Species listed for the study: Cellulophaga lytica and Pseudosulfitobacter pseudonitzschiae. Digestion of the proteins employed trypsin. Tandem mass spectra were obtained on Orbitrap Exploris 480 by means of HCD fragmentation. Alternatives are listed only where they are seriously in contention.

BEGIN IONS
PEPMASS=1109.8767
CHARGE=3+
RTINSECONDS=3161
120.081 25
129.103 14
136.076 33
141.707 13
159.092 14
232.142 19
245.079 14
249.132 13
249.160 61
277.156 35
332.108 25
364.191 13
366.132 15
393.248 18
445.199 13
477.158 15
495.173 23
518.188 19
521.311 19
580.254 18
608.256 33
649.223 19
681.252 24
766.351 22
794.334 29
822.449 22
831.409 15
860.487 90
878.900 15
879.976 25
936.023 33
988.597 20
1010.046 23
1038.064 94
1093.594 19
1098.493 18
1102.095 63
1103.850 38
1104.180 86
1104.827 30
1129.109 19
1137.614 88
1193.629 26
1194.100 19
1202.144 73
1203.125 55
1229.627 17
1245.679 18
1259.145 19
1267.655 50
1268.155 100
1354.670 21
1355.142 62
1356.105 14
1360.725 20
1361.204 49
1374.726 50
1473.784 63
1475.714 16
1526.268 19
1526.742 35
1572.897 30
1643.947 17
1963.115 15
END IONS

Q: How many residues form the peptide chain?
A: Peptide length = 28 residues.

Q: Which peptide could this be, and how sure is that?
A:
1. IYSDEWMEAQGFLNAVVEQEKPEIQFVK [very likely, 90%]

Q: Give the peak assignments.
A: y22 2+ iso1 = 1268.16 | y18 2+ = 1038.06 | y7 = 860.49 | y20 2+ = 1137.61 | y21 2+ = 1202.14 | y19 2+ = 1102.10 | y12 = 1473.78 | a2 = 249.16 | y11 = 1374.73 | y22 2+ = 1267.66 | b2 = 277.16 | b5 = 608.26 | Imm-Y = 136.08 | y16 2+ = 936.02 | b6 = 794.33 | y21-NH3 2+ = 1193.63 | internal-SDE = 332.11 | Imm-F = 120.08 | internal-YSDE = 495.17 | y14 2+ = 822.45 | y8 = 988.60 | y19-NH3 2+ = 1093.59 | internal-SDEW = 518.19 | y22-NH3 2+ = 1259.15 | y20-NH3 2+ = 1129.11 | y4 = 521.31 | y26 2+ = 1526.27 | y3 = 393.25 | y10 = 1245.68 | internal-YSD = 366.13 | y1-H2O = 129.10 | internal-DE = 245.08 | Imm-W = 159.09 | b3 = 364.19

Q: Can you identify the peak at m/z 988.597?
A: Peak m/z 988.597 -> y8: the last 8 residues (KPEIQFVK), charge 1+.

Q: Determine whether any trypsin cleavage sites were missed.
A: No missed cleavages.

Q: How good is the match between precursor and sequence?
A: The error is -2.6 ppm relative to the theoretical m/z of 1109.8796.